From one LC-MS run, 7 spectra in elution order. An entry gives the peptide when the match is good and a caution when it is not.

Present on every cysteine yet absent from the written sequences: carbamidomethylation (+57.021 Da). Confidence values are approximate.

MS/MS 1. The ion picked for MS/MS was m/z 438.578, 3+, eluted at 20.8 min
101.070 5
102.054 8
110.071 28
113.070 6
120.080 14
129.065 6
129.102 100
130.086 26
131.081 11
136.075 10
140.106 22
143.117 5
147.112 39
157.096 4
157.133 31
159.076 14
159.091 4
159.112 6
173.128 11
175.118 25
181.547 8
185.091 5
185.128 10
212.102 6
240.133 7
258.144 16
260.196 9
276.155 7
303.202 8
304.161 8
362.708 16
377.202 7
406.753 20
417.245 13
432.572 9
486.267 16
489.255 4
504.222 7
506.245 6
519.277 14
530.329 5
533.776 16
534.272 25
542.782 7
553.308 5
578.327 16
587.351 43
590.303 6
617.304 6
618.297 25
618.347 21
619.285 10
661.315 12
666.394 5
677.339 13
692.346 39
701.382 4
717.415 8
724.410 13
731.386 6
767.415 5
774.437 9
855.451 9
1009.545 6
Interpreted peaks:
102.054 → imm(E)
129.102 → y1-H2O
130.086 → y1-NH3
131.081 → a2
147.112 → y1
159.076 → b2
258.144 → y2-H2O
276.155 → y2
432.572 → p-H2O+++
486.267 → y9++
578.327 → y10++
701.382 → y7
767.415 → b7
Candidate: GTK(+56.03)NRPGSALEK 90%

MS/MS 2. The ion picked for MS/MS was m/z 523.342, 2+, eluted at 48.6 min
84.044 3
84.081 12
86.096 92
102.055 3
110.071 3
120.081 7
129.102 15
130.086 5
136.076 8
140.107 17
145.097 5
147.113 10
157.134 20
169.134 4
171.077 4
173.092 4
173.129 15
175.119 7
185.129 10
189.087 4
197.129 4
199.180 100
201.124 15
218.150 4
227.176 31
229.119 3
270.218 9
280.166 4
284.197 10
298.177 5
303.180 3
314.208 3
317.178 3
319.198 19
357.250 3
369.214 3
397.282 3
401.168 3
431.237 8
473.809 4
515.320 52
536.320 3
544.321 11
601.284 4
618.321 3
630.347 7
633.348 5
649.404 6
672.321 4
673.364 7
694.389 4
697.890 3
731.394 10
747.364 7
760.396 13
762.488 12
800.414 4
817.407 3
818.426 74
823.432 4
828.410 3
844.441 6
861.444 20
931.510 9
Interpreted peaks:
84.081 → imm(K-NH3)
86.096 → imm(L/I)
120.081 → imm(F)
129.102 → y1-H2O
130.086 → y1-NH3
147.113 → y1
284.197 → b2
397.282 → b3
473.809 → y7++
536.320 → y4
649.404 → y5
762.488 → y6
Candidate: VK(+56.03)ILFNKK 75%

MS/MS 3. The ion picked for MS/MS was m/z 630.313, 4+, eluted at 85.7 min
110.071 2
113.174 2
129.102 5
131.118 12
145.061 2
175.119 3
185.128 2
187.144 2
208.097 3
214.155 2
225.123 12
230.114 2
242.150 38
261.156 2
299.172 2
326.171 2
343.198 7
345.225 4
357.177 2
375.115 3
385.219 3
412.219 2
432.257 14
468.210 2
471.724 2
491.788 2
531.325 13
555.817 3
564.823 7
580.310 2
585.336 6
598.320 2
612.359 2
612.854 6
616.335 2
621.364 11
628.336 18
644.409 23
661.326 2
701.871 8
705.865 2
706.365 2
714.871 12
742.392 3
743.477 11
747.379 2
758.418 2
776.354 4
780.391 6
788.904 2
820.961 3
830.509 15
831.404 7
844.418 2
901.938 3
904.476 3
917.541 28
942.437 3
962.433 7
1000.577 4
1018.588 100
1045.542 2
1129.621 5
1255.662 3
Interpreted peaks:
110.071 → imm(H)
129.102 → y1-H2O
385.219 → y3
471.724 → y8-NH3++
585.336 → y5
705.865 → b13-H2O++
706.365 → b13-H2O++ isotope
714.871 → b13++
780.391 → b14++
831.404 → y7
844.418 → b15++
901.938 → b16++
942.437 → y8-NH3
Candidate: KLLEGEESRLESGMQN(+0.98)MSIHTK 90%

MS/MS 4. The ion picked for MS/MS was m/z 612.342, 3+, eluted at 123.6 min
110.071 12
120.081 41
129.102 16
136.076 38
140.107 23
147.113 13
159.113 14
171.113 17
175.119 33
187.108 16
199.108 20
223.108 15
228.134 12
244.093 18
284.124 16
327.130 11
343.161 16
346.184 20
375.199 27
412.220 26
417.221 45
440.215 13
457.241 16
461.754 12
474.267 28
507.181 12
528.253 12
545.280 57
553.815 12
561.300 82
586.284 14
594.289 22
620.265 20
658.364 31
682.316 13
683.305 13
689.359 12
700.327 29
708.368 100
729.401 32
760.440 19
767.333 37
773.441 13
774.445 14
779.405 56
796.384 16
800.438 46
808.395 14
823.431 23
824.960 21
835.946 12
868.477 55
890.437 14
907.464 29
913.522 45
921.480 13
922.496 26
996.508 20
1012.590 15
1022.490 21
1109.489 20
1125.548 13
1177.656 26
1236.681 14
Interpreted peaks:
110.071 → imm(H)
159.113 → a2
175.119 → y1
187.108 → b2
346.184 → y3
412.220 → b7++
417.221 → y4
461.754 → b8++
528.253 → y5-NH3
545.280 → y5
553.815 → b10++
658.364 → y6
729.401 → y7
760.440 → y14++
800.438 → y8
823.431 → b7
824.960 → y15++
868.477 → y16++
913.522 → y9
922.496 → b8
1012.590 → y10
1177.656 → b11
1236.681 → y12
Candidate: VSEK(+56.03)VSHVLAALQAGNR 80%

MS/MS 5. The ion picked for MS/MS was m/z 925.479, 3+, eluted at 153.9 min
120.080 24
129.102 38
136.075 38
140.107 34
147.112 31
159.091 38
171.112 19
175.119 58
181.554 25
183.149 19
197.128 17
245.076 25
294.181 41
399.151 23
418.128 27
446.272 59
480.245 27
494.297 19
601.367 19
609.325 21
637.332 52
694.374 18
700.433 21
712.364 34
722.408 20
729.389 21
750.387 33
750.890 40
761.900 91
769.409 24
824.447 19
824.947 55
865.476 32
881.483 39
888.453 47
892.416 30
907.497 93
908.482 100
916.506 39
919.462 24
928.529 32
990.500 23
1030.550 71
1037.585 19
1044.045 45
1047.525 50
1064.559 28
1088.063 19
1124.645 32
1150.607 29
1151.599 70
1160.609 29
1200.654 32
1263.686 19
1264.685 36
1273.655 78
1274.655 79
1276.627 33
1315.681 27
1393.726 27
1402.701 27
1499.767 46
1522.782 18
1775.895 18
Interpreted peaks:
136.075 → imm(Y)
159.091 → imm(W)
175.119 → y1
601.367 → y5
700.433 → y6
750.387 → y14++
750.890 → y14++ isotope
916.506 → y8
919.462 → b6
990.500 → b7
1030.550 → y9
1047.525 → b8
1160.609 → b9
1200.654 → y11
1274.655 → b10
1315.681 → y12
1402.701 → y13
1499.767 → y14
Candidate: KK(+56.03)EQWYAGINPSDGINSEVLEAIR at M+1 60%; or K(+56.03)KEQWYAGINPSDGINSEVLEAIR at M+1 10%

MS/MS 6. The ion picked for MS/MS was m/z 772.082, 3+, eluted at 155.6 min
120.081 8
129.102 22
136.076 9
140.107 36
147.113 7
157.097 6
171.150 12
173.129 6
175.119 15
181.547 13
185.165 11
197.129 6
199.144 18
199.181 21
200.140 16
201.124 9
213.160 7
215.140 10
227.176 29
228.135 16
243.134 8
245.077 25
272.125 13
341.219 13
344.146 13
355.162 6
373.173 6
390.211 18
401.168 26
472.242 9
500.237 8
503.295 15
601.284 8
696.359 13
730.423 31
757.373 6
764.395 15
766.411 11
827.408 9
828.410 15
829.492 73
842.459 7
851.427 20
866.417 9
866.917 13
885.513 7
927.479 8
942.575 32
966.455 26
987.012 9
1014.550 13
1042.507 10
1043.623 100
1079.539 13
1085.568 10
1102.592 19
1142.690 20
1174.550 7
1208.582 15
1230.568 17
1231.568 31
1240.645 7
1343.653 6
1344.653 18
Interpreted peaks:
136.076 → imm(Y)
175.119 → y1
199.181 → a2
227.176 → b2
696.359 → y18+++
764.395 → y6
851.427 → y7
966.455 → y8
1079.539 → y9
1208.582 → y10
Candidate: IILPEGAK(+56.03)NIEIDSPYEISR at M+1 40%

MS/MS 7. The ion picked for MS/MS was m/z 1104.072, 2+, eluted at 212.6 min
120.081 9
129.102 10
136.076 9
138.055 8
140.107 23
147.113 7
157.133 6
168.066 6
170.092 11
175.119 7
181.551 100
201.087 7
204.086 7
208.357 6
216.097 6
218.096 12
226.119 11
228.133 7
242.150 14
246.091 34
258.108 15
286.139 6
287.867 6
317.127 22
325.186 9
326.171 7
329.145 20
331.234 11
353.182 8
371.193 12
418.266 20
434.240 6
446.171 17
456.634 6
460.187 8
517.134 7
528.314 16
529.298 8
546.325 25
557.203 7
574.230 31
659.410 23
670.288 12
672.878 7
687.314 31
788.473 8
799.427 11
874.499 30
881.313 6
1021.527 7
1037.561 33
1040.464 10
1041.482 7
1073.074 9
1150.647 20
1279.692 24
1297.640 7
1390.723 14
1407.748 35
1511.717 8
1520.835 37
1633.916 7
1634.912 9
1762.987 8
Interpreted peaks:
129.102 → y1-H2O
136.076 → imm(Y)
147.113 → y1
201.087 → internal AE
216.097 → internal SQ
218.096 → a2
242.150 → internal QI
246.091 → b2
258.108 → internal EQ
317.127 → b3
329.145 → internal AEQ
331.234 → y2
353.182 → internal EQI-H2O
371.193 → internal EQI
418.266 → y3
446.171 → b4
460.187 → internal MAEQ
528.314 → y4-H2O
529.298 → y4-NH3
546.325 → y4
557.203 → b5-NH3
574.230 → b5
659.410 → y5
670.288 → b6-NH3
687.314 → b6
874.499 → y7
1037.561 → y8
1040.464 → b9-NH3
1150.647 → y9
1279.692 → y10
1390.723 → y11-NH3
1407.748 → y11
1520.835 → y12
1633.916 → y13
1634.912 → y13 isotope
Candidate: NMAEQIIQEIYSQIQSK(+56.03)K 90%

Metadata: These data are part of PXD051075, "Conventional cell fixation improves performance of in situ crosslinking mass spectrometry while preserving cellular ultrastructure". The study's record names Escherichia coli and Homo sapiens. Sample details: strain: A549; material: cells; treatment: no fixation; dose: 1 mM labeling reagent; time: 30 min labeling; medium: Ham's F-12K with 10% FBS. The protease here was trypsin. Precursors were fragmented using HCD; instrument: Orbitrap Eclipse.